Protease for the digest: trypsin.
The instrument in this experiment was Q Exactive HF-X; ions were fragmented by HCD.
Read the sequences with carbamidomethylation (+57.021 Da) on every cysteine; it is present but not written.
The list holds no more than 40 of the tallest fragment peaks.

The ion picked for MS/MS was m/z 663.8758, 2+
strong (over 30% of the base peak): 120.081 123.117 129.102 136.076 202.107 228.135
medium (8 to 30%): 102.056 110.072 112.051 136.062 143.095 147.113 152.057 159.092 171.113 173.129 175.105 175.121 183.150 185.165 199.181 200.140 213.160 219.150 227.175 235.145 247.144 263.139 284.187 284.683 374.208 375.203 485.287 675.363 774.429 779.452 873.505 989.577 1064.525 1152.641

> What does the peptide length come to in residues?
Residue count: 11.

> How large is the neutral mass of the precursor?
It is 1325.737 Da, since (m/z − 1.00728) × 2 gives that value.

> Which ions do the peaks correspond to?
immonium Y	136.076
immonium F	120.081
b2	228.135
y2	175.105
b3	375.203
b8	989.577
b6	779.452
int. YPI	374.208
a2	200.140
b9	1152.641

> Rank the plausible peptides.
INFLKYPIYVG
Confidence: 98%
Alternatives: none